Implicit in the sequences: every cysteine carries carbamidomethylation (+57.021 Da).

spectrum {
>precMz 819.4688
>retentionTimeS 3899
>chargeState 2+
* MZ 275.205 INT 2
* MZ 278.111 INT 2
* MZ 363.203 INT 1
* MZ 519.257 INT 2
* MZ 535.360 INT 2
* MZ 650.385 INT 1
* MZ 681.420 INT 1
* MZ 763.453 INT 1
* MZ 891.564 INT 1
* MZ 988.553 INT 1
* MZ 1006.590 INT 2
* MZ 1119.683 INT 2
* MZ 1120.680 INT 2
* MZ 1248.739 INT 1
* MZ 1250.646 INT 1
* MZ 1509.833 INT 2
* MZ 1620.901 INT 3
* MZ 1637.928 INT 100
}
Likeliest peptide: GGYLQIDKLDFIKK (0.90)
Modifications: none
Molecular formula: C77H124N18O21
Precursor error: +2.6 ppm
Cleavages seen: 8 of 13
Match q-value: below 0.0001
Taxon: Flavobacterium johnsoniae
Observed mass: 1636.923 Da
Order not shown by the fragments: G1-Y3, L4-Q5, K8-L9
Annotation: 275.205 y2+ | 278.111 b3+ | 519.257 b5+ | 535.360 y4+ | 650.385 y5+ | 891.564 y7+ | 988.553 b9+ | 1006.590 y8+ | 1119.683 y9+ | 1120.680 y9+ isotope | 1250.646 b11+ | 1637.928 prec+

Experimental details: Sample species: Flavobacterium johnsoniae. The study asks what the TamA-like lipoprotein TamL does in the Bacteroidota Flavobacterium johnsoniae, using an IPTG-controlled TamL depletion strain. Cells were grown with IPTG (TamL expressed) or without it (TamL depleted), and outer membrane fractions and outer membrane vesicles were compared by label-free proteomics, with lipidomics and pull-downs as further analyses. Outer membrane or OMV proteins digested by FASP with trypsin; nanoLC (C18 Aurora 25 cm, 60 min gradient) on timsTOF Pro with DDA-PASEF. Recorded for this sample: medium: CYE medium. The protease here was trypsin. Instrument used: timsTOF Pro.